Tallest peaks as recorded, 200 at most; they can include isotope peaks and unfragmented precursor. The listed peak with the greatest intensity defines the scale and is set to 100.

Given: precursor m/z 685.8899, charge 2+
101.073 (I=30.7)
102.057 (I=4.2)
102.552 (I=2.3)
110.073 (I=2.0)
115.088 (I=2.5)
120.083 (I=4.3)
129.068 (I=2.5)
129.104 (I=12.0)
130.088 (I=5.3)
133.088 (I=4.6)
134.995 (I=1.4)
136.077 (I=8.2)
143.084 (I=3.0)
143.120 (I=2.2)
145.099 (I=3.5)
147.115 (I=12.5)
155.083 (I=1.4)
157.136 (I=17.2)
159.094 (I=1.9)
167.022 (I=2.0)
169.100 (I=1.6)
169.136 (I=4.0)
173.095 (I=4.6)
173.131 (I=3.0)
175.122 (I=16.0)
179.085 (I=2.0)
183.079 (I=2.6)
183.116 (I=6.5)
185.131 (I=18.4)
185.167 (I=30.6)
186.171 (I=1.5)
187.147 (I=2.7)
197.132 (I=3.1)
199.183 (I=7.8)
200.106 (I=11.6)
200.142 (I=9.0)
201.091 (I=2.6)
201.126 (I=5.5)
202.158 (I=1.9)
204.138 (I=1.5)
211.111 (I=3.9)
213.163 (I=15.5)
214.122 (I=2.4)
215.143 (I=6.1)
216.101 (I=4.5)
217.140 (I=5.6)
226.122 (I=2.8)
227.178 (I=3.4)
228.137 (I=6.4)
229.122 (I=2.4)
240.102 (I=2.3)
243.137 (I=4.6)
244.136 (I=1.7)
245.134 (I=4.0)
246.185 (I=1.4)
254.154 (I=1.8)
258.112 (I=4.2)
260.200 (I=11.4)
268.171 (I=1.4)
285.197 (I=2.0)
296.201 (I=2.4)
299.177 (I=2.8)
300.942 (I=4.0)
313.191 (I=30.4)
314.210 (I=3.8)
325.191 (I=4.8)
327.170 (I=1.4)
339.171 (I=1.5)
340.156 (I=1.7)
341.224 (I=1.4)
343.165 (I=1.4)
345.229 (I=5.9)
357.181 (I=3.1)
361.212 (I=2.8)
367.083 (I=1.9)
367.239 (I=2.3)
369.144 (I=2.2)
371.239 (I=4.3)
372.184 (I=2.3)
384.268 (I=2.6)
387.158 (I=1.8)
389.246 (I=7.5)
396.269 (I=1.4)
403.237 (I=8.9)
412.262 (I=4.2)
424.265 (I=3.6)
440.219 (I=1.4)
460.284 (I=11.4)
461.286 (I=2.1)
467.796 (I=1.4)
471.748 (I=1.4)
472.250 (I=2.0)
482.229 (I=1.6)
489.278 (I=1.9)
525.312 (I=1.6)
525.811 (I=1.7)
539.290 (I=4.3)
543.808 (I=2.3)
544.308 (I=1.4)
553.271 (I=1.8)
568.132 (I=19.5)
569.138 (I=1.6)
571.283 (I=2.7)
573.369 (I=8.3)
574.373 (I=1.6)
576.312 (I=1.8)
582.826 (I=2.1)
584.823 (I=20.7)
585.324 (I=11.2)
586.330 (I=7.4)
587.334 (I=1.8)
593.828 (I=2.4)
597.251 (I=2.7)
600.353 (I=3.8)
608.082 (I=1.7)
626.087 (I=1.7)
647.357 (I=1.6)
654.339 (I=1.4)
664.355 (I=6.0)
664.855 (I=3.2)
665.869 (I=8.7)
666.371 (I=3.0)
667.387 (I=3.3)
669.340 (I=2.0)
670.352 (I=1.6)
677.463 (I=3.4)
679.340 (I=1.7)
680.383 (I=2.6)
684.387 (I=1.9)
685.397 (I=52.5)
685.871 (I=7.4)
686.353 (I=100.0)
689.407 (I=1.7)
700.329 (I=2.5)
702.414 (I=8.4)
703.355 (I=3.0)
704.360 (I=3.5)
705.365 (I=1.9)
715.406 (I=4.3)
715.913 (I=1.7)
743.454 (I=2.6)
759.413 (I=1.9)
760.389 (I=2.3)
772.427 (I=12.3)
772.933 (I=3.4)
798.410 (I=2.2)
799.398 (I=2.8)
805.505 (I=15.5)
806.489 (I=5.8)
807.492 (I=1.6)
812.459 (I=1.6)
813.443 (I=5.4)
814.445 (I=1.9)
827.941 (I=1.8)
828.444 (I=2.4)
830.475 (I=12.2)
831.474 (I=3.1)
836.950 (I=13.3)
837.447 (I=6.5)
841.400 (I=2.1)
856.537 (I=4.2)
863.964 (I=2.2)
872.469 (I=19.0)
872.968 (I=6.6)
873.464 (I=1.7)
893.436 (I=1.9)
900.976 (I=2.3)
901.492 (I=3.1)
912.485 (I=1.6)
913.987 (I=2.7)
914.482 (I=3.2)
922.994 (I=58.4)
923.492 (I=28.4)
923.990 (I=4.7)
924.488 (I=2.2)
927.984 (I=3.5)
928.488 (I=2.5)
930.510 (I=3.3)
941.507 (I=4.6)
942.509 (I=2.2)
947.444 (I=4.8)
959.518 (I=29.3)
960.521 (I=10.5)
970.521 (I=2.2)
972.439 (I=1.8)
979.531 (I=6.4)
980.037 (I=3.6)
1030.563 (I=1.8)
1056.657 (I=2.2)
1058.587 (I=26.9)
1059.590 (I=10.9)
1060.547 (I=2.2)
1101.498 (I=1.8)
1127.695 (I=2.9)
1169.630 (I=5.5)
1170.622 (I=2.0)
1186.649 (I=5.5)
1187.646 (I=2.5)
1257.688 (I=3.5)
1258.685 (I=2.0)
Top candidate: LAQVEQELAELK (99%)
Modifications: none
Error: +14.5 ppm
Matched intensity: 31%
Bonds covered: 11 of 11
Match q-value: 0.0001
Measured neutral mass: 1369.765 Da
Residues the ladder does not order: none
Peak labels: {"101.073": "imm(Q)", "313.191": "b3+", "959.518": "y8+", "1058.587": "y9+", "584.823": "y10-H2O++", "185.131": "b2+", "157.136": "a2+", "147.115": "y1+", "830.475": "y7+", "129.104": "y1-H2O+", "260.200": "y2+", "460.284": "y4+", "585.324": "y10-H2O++ 13C", "1059.590": "y9+ 13C", "960.521": "y8+ 13C", "702.414": "y6+", "573.369": "y5+", "389.246": "y3+", "1186.649": "y10+", "1169.630": "y10-NH3+", "813.443": "y7-NH3+", "130.088": "y1-NH3+", "941.507": "y8-H2O+", "371.239": "y3-H2O+", "412.262": "b4+", "102.057": "imm(E)", "1257.688": "y11+", "831.474": "y7+ 13C", "357.181": "internal QVE", "299.177": "internal AQV", "384.268": "a4+", "1187.646": "y10+ 13C", "593.828": "y10++", "942.509": "y8-H2O+ 13C", "798.410": "b7+", "369.144": "internal EQE-H2O", "461.286": "y4+ 13C", "285.197": "a3+", "1258.685": "y11+ 13C", "814.445": "y7-NH3+ 13C", "387.158": "internal EQE", "812.459": "y7-H2O+", "574.373": "y5+ 13C", "339.171": "internal QVE-H2O", "471.748": "y8-NH3++"}

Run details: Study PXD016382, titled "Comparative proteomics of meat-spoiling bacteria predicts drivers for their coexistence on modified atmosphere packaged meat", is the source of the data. Sample conditions: material: bacterial cells; medium: meat simulation medium; time: exponential growth phase. Cleaved with trypsin. Peptides were fragmented with HCD and the spectra were recorded on Q Exactive HF-X.